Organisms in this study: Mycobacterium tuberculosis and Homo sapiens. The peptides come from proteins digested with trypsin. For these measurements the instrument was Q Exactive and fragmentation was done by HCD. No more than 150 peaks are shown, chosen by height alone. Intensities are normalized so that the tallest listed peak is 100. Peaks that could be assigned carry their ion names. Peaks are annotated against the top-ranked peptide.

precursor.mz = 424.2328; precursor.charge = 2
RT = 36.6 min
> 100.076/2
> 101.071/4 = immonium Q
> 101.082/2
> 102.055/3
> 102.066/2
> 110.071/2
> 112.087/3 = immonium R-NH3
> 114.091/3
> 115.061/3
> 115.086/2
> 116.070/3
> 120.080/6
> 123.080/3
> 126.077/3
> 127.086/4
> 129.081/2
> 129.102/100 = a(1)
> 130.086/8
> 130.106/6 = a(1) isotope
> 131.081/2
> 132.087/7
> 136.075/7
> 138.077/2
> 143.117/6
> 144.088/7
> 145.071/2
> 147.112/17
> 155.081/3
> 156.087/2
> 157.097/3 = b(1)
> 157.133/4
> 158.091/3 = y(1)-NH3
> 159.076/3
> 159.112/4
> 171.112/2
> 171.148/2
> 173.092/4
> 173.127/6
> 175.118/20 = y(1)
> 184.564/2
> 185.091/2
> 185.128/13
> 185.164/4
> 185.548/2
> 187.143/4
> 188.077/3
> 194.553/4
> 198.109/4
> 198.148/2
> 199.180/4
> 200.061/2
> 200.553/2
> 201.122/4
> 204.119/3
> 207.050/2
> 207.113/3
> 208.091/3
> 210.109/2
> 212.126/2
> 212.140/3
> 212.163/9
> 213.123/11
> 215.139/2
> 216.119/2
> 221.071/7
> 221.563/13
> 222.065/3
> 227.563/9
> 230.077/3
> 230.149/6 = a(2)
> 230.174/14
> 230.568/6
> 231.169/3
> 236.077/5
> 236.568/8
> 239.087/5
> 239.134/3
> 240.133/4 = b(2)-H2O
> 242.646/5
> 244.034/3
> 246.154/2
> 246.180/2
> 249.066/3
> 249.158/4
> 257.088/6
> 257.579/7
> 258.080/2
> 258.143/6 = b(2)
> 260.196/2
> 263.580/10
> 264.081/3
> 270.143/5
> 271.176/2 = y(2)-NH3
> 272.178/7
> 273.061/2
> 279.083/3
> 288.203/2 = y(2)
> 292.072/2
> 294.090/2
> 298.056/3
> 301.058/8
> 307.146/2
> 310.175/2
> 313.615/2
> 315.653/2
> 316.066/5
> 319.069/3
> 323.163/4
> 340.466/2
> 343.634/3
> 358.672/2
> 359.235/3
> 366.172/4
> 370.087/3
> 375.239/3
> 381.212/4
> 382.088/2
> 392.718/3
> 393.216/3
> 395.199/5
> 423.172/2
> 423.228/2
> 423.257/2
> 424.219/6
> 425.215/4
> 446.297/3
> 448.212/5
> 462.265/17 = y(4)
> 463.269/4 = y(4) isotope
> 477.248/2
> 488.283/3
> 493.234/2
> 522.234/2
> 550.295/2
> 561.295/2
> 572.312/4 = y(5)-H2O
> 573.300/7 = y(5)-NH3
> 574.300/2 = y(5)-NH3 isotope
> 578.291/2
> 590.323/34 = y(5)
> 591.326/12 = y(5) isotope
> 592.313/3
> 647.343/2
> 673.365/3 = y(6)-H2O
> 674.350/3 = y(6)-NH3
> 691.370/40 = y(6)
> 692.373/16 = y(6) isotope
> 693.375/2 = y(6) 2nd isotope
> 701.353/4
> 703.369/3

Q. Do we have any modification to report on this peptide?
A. Yes, it has carbamidomethylation on the N-terminus.

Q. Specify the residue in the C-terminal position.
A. Residue: arginine (R).

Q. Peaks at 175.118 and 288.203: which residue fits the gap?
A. Gap: 113.085 | Match: leucine or isoleucine (L/I) | Residue mass: 113.084

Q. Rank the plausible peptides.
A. [Carbamidomethyl]-VTQSSIR
Assignment confidence: probable
Also possible: none

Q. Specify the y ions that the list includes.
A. y1, y2, y4, y5 and y6.